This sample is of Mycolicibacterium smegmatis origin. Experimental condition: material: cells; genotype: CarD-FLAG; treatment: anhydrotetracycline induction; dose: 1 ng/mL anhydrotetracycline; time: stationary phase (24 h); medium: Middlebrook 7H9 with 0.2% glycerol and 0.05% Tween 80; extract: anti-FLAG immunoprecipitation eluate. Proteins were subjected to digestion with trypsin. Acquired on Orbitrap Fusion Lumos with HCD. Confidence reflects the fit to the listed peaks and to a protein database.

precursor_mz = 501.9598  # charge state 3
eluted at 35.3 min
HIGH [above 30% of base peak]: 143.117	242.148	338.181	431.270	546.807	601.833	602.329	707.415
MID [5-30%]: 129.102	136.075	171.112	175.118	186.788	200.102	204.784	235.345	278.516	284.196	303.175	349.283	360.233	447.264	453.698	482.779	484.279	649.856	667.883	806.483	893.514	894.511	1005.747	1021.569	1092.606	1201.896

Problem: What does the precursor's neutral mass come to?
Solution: By the relation M = (m/z − 1.00728) × 3, M is 1502.858 Da.

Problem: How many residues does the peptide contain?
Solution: Length: 15 residues.

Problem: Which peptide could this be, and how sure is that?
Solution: GLLQAGASVYIAGRK - 99%

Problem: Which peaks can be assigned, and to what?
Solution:
* 546.807 = y11^2+
* 602.329 = y12-NH3^2+
* 143.117 = a2
* 707.415 = y6
* 242.148 = int LQ
* 601.833 = y12-H2O^2+
* 431.270 = y4
* 171.112 = b2
* 129.102 = y1-H2O
* 1021.569 = y10
* 136.075 = Imm-Y
* 360.233 = y3
* 284.196 = b3
* 894.511 = y8 M+1
* 806.483 = y7
* 1092.606 = y11
* 482.779 = y9^2+
* 893.514 = y8
* 447.264 = y8^2+
* 200.102 = int QA

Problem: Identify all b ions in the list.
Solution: b2 and b3.

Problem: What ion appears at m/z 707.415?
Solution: m/z: 707.415 | Ion: y6 | Description: the last 6 residues (YIAGRK), charge 1+